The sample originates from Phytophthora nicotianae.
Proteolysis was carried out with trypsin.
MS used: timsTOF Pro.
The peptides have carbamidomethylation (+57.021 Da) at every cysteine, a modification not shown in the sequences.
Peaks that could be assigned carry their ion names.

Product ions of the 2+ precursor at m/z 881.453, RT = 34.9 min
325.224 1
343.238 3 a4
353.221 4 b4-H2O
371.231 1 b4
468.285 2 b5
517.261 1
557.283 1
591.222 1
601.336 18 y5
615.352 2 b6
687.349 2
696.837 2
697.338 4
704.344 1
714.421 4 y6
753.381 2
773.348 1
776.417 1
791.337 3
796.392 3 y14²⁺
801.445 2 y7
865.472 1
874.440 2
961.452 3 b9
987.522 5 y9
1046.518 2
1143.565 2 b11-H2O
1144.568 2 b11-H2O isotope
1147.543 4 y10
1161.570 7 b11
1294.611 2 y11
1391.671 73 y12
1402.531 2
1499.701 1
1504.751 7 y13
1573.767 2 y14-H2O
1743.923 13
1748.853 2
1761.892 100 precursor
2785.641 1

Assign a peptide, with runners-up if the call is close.
1) VASLPFCDASLPLDTR - confident, 99%